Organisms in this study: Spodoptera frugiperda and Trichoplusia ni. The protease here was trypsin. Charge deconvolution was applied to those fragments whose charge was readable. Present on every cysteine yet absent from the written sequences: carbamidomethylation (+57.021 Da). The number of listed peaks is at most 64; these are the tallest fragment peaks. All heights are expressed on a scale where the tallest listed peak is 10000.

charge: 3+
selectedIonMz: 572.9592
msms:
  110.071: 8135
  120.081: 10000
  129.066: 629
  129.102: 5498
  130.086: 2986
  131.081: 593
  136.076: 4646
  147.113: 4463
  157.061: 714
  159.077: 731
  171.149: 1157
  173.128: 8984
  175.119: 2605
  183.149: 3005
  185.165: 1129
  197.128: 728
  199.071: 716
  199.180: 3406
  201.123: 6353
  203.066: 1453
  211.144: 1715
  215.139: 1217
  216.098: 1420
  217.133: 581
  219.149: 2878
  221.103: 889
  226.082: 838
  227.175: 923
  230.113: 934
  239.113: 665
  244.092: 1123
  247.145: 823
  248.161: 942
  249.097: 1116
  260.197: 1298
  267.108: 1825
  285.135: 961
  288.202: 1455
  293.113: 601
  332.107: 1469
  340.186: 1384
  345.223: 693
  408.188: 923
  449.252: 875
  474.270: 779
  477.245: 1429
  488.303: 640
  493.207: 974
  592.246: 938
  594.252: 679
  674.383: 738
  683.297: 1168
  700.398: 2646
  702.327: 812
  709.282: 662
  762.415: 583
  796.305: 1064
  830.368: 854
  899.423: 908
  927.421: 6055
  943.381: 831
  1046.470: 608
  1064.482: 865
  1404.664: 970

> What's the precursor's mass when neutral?
1715.856 Da, found by subtracting 1.00728 from the m/z and multiplying the difference by 3.

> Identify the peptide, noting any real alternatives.
1) SLIPIEHPFSCSTTK (secure)

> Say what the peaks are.
147.113 → y(1)
248.161 → y(2)
683.297 → y(6)
830.368 → y(7)
927.421 → y(8)
1064.482 → y(9)
702.327 → y(12)²⁺
201.123 → b(2)
129.102 → y(1)-H2O
130.086 → y(1)-NH3
1046.470 → y(9)-H2O
173.128 → a(2)
183.149 → internal IP-CO
199.180 → internal LI-CO
211.144 → internal IP
227.175 → internal LI
239.113 → internal EH-CO
249.097 → internal EH-H2O
267.108 → internal EH
340.186 → internal PIE
477.245 → internal PIEH
110.071 → H immonium
120.081 → F immonium

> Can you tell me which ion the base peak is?
It is F immonium at m/z 120.081: the immonium ion of phenylalanine.

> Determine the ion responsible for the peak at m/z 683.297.
The m/z 683.297 peak is y(6), meaning the last 6 residues (SCSTTK), charge 1+.

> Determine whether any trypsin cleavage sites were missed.
No missed sites.

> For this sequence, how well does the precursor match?
The expected m/z is 572.9590, making the error +0.3 ppm.